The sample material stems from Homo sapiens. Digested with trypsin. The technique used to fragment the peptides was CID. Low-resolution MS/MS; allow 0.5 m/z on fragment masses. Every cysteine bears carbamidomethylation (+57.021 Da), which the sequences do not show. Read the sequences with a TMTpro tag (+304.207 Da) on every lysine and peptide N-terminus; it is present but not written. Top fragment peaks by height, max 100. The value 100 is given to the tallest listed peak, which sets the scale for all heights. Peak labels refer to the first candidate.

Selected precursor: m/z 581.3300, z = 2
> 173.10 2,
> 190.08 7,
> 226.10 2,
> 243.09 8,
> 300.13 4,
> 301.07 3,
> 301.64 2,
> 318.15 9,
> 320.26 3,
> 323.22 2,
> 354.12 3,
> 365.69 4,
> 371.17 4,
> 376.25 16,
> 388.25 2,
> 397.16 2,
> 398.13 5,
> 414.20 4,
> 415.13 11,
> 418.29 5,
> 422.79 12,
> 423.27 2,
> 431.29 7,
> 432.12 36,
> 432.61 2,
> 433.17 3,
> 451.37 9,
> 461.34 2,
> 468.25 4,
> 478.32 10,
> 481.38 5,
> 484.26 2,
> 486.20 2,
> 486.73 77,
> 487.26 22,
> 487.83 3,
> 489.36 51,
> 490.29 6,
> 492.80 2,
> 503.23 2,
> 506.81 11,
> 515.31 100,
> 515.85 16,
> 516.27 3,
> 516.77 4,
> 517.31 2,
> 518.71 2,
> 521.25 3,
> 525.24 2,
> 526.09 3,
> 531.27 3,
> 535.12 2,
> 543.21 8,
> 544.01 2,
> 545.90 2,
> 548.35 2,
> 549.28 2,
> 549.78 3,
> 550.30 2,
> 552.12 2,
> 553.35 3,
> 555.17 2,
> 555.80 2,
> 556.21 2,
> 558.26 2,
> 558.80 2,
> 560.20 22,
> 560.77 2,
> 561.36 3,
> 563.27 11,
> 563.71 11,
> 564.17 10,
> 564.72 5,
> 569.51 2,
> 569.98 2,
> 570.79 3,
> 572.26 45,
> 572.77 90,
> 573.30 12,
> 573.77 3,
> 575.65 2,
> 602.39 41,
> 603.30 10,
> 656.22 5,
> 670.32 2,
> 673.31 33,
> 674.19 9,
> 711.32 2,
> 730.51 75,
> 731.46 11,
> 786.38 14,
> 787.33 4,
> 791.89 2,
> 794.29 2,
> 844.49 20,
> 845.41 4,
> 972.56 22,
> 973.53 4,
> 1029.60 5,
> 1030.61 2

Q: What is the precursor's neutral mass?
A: 1160.645 Da, the result of (m/z minus 1.00728) times 2.

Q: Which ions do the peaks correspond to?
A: 190.08 -> y2 +GN, 318.15 -> y3 +Q, 432.12 -> y4 +N, 560.20 -> y5 +Q, 673.31 -> y6 +L, 786.38 -> y7 +I, 376.25 -> b1 +A, 489.36 -> b2 +I, 602.39 -> b3 +L, 730.51 -> b4 +Q, 844.49 -> b5 +N, 972.56 -> b6 +Q, 1029.60 -> b7 +G, 173.10 -> y2-NH3, 300.13 -> y3-H2O, 414.20 -> y4-H2O, 415.13 -> y4-NH3, 543.21 -> y5-NH3, 461.34 -> a2, 572.77 -> parent-H2O 2+, 490.29 -> b2 isotope, 603.30 -> b3 isotope, 674.19 -> y6 isotope, 731.46 -> b4 isotope, 787.33 -> y7 isotope, 845.41 -> b5 isotope, 973.53 -> b6 isotope, 1030.61 -> b7 isotope

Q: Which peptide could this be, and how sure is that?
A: AILQNQGN
Probability correct: 0.99

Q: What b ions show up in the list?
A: b1, b2, b3, b4, b5, b6 and b7.

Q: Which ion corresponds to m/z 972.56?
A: m/z 972.56 = b6; the first 6 residues (AILQNQ), charge 1+.

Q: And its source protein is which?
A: DNA dC->dU-editing enzyme APOBEC-3A (APOBEC3A, P31941), residues 192 to 199; number of other genes with the same peptide: 1.

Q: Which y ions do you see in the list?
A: y2, y3, y4, y5, y6 and y7.